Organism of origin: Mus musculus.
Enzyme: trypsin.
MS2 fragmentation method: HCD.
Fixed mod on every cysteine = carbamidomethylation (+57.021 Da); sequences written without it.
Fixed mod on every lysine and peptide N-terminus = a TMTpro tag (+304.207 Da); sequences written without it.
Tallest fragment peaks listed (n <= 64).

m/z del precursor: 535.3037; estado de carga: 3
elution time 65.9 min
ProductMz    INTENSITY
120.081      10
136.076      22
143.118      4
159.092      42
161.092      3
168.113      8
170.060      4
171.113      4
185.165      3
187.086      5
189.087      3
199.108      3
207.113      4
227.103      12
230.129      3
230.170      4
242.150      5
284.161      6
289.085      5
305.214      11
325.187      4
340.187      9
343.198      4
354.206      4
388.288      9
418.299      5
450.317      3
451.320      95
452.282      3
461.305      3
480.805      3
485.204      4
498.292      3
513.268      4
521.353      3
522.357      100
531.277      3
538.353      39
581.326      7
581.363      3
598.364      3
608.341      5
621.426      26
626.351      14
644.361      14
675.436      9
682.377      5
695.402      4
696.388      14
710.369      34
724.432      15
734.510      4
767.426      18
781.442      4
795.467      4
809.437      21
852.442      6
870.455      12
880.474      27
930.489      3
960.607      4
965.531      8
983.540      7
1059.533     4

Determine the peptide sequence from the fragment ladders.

The precursor, m/z 535.3037 with charge state 3+, has neutral mass 1602.889 Da.

y series, read from the C-terminus, beginning at water plus a proton (19.018):
y1 451.320: +432.302 = K(+304.21)
y2 538.353: +87.033 = S
y3 724.432: +186.079 = W
y4 795.467: +71.035 = A
Between the last y ion and the whole peptide (MH+): 808.43 = a gap (residues unknown)

b series read N-terminus first; origin at a proton (1.007):
b1 452.282: +451.275 = F with the terminal +304.21
b2 581.326: +129.044 = E
b3 710.369: +129.043 = E
b4 809.437: +99.068 = V
b5 880.474: +71.037 = A
Going from the last b ion to the whole peptide (MH+ minus water): 705.41 = a gap (residues unknown)

Sequence matched: FEEVAWSK (theoretical mass 1602.890 Da).

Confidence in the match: 99%
Interpreted peaks: [(120.081, "imm. F"), (143.118, "int VA-CO"), (159.092, "imm. W"), (171.113, "int VA"), (305.214, "tag ion"), (354.206, "y3-NH3 2+"), (451.320, "y1"), (452.282, "b1"), (538.353, "y2"), (581.326, "b2"), (682.377, "a3"), (710.369, "b3"), (724.432, "y3"), (781.442, "a4"), (795.467, "y4"), (809.437, "b4"), (880.474, "b5")]